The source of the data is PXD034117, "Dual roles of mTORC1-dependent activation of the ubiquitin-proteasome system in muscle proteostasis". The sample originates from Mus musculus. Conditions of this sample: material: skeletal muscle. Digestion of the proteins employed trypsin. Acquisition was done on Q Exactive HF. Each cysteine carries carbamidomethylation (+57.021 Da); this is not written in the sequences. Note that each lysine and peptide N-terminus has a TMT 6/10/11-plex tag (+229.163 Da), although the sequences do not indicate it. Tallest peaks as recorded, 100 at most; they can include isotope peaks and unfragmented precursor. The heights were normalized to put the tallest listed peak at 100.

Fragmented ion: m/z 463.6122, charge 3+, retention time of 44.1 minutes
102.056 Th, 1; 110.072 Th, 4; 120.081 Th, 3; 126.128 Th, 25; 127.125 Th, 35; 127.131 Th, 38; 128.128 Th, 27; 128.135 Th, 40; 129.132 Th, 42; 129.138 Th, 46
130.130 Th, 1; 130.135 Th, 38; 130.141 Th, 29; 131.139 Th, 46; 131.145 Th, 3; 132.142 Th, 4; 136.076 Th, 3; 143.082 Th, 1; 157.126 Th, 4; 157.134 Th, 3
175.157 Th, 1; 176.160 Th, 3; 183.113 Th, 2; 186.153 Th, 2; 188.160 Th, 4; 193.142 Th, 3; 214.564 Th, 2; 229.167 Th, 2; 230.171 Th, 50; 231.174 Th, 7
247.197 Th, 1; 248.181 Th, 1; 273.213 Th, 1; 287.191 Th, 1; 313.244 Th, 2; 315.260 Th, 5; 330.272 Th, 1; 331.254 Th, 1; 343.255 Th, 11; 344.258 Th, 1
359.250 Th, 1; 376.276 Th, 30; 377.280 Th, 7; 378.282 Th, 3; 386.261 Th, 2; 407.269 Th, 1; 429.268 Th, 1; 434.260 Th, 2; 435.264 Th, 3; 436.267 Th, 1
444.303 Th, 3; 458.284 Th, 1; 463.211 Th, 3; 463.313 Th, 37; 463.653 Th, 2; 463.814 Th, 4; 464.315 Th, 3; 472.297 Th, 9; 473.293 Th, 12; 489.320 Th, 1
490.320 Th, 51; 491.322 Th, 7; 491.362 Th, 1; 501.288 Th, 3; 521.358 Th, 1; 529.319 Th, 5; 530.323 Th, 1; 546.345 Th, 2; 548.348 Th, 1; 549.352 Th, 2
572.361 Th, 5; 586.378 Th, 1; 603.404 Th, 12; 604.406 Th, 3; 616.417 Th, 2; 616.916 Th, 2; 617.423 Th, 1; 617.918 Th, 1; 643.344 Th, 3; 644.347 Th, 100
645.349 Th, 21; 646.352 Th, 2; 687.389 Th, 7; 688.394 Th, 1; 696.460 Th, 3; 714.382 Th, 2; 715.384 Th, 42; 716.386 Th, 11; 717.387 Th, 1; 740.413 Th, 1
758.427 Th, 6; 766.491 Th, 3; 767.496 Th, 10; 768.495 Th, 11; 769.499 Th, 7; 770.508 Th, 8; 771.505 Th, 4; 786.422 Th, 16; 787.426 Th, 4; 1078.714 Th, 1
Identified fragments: 376.28 -> y1 +K | 490.32 -> y2 +N | 603.40 -> y3 +L | 343.26 -> b1 +L | 472.30 -> b2 +E | 529.32 -> b3 +G | 644.35 -> b4 +D | 715.38 -> b5 +A | 786.42 -> b6 +A | 359.25 -> y1-NH3 | 473.29 -> y2-NH3 | 586.38 -> y3-NH3 | 315.26 -> a1 | 444.30 -> a2 | 687.39 -> a5 | 758.43 -> a6 | 143.08 -> internal-AA | 102.06 -> immonium E | 230.17 -> whole tag | 126.13 -> reporter | 127.13 -> reporter | 127.13 -> reporter | 128.13 -> reporter | 128.14 -> reporter | 129.13 -> reporter | 129.14 -> reporter | 130.13 -> reporter | 130.14 -> reporter | 130.14 -> reporter | 131.14 -> reporter | 131.15 -> reporter | 132.14 -> reporter iso1 | 231.17 -> whole tag iso1 | 344.26 -> b1 iso1 | 377.28 -> y1 iso1 | 378.28 -> y1 iso2 | 491.32 -> y2 iso1 | 530.32 -> b3 iso1 | 604.41 -> y3 iso1 | 645.35 -> b4 iso1 | 646.35 -> b4 iso2 | 688.39 -> a5 iso1 | 716.39 -> b5 iso1 | 717.39 -> b5 iso2 | 787.43 -> b6 iso1
Possible identities:
* LEGDAALNK, 0.99
Precursor error: +5.1 ppm
Cleavages seen: 8 of 8
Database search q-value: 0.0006
Protein: Protein SGT1 homolog (Sugt1, Q9CX34)
Residues: 274-282
Taxon: Mus musculus
Measured neutral mass: 1387.815 Da
Order taken from the database: none